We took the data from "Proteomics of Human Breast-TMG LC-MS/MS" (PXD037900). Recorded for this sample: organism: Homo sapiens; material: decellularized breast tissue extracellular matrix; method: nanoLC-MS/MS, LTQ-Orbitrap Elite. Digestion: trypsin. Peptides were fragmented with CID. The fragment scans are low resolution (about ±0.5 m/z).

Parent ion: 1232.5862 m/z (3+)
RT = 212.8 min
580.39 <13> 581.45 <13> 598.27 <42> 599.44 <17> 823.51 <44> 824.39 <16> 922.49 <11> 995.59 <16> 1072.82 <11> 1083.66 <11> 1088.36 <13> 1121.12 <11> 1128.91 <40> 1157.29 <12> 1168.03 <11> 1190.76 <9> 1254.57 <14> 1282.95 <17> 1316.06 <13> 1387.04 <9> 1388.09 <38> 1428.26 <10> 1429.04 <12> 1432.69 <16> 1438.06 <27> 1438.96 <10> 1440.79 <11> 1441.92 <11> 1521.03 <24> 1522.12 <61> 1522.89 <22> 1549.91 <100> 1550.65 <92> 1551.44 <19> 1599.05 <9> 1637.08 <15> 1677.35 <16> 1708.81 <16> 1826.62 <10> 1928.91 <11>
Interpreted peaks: y(31)^2+ or b(33)^2+ (1549.91) | y(7) (823.51) | y(5) or b(7) (598.27) | y(21)^2+ (1128.91) | y(27)^2+ (1388.09) | y(30)^2+ (1521.03) | y(25)^2+ (1282.95) | y(7) isotope (824.39) | y(12) (1432.69) | y(24)^2+ or b(28)-H2O^2+ (1254.57) | y(5)-H2O or b(7)-H2O (580.39) | y(22)^2+ (1157.29) | b(11) (922.49) | y(9) (1083.66) | b(17) (1440.79) | b(17) isotope (1441.92) | b(31)-H2O^2+ (1428.26)
Proposed peptide: TGDAGPVGPP(ox)GPP(ox)GPPGPP(ox)GPPSAGFDFSFLPQPPQEK
Confidence: outside chance
Measured neutral mass: 3694.737 Da